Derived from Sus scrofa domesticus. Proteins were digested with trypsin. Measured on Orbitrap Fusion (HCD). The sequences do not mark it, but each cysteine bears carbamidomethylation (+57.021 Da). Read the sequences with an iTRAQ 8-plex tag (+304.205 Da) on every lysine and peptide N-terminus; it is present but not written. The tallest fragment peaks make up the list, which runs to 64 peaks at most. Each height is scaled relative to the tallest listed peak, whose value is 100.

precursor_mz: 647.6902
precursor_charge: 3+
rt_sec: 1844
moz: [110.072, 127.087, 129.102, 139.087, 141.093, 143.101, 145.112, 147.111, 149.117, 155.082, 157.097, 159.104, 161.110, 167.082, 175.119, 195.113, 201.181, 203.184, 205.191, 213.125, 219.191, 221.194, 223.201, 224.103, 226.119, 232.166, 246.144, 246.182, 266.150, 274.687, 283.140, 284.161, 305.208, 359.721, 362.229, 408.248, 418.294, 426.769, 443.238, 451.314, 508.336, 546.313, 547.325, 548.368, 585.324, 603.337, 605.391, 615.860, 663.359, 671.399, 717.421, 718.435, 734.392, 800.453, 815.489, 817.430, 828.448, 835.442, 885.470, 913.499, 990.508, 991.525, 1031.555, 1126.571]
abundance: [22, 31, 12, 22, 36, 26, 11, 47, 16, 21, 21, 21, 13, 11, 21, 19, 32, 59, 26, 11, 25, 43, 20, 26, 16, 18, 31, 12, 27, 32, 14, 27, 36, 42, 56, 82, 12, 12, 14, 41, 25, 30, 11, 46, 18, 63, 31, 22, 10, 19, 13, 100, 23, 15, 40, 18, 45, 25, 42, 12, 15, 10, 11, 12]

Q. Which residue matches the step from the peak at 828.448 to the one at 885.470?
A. That is a gap of 57.022, so it matches glycine (G) (residue mass 57.021).

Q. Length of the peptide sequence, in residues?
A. Its length is 15 residues.

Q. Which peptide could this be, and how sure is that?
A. GPSGPQGPSGPP(+15.99)GPK
Certainty: 0.90

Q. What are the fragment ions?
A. {"274.69": "y2^2", "283.14": "internal GPQ", "359.72": "y4^2", "362.23": "b1", "408.25": "y5^2", "451.31": "y1", "546.31": "b3", "548.37": "y2", "585.32": "b4-H2O", "603.34": "b4", "605.39": "y3", "718.44": "y4", "800.45": "a6", "815.49": "y5", "828.45": "b6", "885.47": "b7", "1126.57": "b10"}